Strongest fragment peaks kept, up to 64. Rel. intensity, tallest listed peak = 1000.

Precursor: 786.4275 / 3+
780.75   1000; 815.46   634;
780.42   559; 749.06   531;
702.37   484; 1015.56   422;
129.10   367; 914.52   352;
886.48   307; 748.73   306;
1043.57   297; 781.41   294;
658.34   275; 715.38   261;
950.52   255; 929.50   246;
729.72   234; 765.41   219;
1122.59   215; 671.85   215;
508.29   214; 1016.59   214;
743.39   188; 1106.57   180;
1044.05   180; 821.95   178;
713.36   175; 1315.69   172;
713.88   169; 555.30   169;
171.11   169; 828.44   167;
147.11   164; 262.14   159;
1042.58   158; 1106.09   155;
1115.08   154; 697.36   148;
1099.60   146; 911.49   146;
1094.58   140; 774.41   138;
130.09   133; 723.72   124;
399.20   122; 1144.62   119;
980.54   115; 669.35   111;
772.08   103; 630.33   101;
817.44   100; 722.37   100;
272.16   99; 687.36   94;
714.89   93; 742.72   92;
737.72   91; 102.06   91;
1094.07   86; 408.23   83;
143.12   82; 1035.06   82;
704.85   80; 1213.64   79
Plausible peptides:
1. IGTGEKELTLGNETVLFRHDK	0.99
Modified residues: none
Cleavages seen: 19 of 20
Protein: CO-methylating acetyl-CoA synthase corrinoid iron-sulfur protein large subunit (SAMN02745219_00979, A0A1M6DNA6)
Location: 66-86
Measured neutral mass: 2356.261 Da
Residues the ladder does not order: G4-E5
Annotation: 102.06 [E immonium]; 129.10 [y1-H2O]; 130.09 [y1-NH3]; 143.12 [a2]; 147.11 [y1]; 171.11 [b2]; 262.14 [y2]; 272.16 [b3]; 399.20 [y3]; 408.23 [y6++]; 508.29 [y8++]; 555.30 [y4]; 658.34 [y11++]; 671.85 [b13++]; 697.36 [b7-H2O]; 702.37 [y5]; 713.36 [b14-H2O++]; 714.89 [y12++]; 715.38 [b7]; 722.37 [b14++]; 729.72 [y19+++]; 748.73 [y20+++]; 749.06 [y20+++ iso1]; 765.41 [y13++]; 780.42 [p-H2O+++]; 780.75 [p-NH3+++]; 815.46 [y6]; 821.95 [y14++]; 828.44 [b8]; 886.48 [y15++]; 911.49 [b9-H2O]; 914.52 [y7]; 929.50 [b9]; 950.52 [y16++]; 1015.56 [y8]; 1042.58 [b10]; 1043.57 [y18++]; 1094.07 [y19++]; 1094.58 [y19++ iso1]; 1099.60 [b11]; 1106.09 [b20++]; 1122.59 [y20++]; 1144.62 [y9]; 1213.64 [b12]; 1315.69 [y11]

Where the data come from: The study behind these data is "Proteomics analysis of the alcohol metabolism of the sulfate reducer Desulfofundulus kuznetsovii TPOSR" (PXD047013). The biological source of the sample is Desulfofundulus sp. TPOSR. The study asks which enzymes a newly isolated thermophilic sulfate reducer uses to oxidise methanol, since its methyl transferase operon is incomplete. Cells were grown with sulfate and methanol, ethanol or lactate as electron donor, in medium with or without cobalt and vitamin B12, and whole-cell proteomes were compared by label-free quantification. Sample conditions: strain: TPOSR (DSM 110707); genome: GCF_011393055.1; material: cells; treatment: methanol (20 mM) as electron donor; time: mid-exponential phase. The proteins had been digested by trypsin. Fragmentation: HCD; instrument: Orbitrap Exploris 480.